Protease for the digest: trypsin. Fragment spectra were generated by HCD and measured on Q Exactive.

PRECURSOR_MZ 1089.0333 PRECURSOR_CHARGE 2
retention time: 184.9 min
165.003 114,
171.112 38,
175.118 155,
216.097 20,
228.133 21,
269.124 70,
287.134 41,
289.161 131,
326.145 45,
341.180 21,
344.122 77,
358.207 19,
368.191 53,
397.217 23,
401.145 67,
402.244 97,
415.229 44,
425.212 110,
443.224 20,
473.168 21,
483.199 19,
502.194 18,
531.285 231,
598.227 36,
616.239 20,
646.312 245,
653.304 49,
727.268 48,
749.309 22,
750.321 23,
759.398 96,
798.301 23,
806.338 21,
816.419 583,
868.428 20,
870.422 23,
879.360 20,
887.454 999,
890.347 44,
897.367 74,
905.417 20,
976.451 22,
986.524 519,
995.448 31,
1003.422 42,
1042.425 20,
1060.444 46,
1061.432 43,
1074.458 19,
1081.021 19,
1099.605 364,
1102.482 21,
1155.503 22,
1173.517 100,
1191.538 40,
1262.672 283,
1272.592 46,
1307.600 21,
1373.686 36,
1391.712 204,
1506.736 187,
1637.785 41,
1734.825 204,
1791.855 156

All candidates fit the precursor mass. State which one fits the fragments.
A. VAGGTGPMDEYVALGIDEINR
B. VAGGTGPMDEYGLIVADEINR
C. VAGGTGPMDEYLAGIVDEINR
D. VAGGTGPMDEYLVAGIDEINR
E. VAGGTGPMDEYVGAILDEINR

Answer: D (VAGGTGPMDEYLVAGIDEINR). Matched b and y ion counts: 17 for A, 16 for B, 17 for C, 20 for D and 16 for E.

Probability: 0.99
Labelled peaks: 171.112 = b2 | 175.118 = y1 | 216.097 = int(GGT) | 228.133 = b3 | 287.134 = int(AGGT) | 289.161 = y2 | 368.191 = b5-H2O | 401.145 = int(GPMD) | 402.244 = y3 | 415.229 = a6 | 425.212 = b6-H2O | 443.224 = b6 | 473.168 = int(PMDE) | 531.285 = y4 | 646.312 = y5 | 653.304 = b8-H2O | 759.398 = y6 | 816.419 = y7 | 870.422 = y8-NH3 | 887.454 = y8 | 897.367 = b10-H2O | 986.524 = y9 | 1060.444 = b11-H2O | 1099.605 = y10 | 1173.517 = b12-H2O | 1191.538 = b12 | 1262.672 = y11 | 1272.592 = b13-H2O | 1391.712 = y12 | 1506.736 = y13 | 1637.785 = y14 | 1734.825 = y15 | 1791.855 = y16